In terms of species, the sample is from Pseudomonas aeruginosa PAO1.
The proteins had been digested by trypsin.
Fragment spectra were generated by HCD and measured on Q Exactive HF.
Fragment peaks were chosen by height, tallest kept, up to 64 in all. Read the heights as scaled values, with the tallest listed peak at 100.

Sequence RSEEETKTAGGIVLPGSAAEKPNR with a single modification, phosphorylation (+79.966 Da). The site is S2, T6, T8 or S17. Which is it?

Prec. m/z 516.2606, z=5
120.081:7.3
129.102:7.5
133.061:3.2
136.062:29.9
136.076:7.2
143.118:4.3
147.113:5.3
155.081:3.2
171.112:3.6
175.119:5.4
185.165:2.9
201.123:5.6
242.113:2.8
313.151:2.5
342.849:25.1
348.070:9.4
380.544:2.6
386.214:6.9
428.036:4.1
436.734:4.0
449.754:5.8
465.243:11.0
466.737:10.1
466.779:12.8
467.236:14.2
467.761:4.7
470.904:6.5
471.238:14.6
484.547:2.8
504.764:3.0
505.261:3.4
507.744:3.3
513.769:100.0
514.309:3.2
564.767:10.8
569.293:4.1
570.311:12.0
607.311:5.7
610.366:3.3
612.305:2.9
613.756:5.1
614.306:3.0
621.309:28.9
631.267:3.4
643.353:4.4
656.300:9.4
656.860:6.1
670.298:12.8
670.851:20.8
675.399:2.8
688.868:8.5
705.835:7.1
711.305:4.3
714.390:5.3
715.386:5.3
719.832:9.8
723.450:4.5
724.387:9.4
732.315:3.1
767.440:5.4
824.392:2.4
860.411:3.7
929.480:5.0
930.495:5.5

The assignment to T8 agrees with b6 at 732.315 and b7 at 860.411, while the assignment to T6 does not. For b5 at 631.267, b6 at 732.315 and b7 at 860.411, T8 gives a match and placement on S2 gives none. y10^3 at 342.849, y10^2 at 513.769 and b12^2 at 670.298 can be explained by T8 but not by S17. T8 carries the modification: RSEEETKT(ph)AGGIVLPGSAAEKPNR.

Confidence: 0.98
Interpreted peaks: 143.118 internal GI-CO; 155.081 internal PG; 171.112 internal GI; 175.119 y1; 242.113 internal PGS; 313.151 internal PGSA; 342.849 y10^3; 380.544 y11^3; 386.214 y3; 436.734 y8^2; 465.243 y9^2; 504.764 y10-H2O^2; 505.261 y10-NH3^2; 507.744 b9-H3PO4^2; 513.769 y10^2; 514.309 y4; 564.767 b11-H3PO4^2; 570.311 y11^2; 613.756 b11^2; 621.309 b12-H3PO4^2; 631.267 b5; 643.353 y5; 670.298 b12^2; 714.390 y6; 719.832 b13^2; 732.315 b6; 860.411 b7; 929.480 y9